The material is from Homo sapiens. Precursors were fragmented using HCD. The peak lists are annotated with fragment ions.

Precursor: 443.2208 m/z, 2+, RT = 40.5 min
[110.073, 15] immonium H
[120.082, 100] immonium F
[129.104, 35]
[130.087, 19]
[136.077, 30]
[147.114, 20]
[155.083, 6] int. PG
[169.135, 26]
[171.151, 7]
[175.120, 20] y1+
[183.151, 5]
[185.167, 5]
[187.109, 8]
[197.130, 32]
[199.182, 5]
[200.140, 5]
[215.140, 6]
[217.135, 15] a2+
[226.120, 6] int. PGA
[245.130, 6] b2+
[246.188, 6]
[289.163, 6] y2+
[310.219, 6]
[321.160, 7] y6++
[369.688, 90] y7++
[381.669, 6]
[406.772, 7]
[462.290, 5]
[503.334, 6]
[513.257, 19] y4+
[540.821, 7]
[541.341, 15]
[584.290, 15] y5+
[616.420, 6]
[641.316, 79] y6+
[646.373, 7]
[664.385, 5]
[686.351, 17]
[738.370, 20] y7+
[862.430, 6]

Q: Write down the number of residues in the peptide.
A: It contains 8 residues.

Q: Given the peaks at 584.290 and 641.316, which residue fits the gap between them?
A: Gap 57.026: glycine (G), residue mass 57.021.

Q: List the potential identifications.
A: FPGASHNR, 99%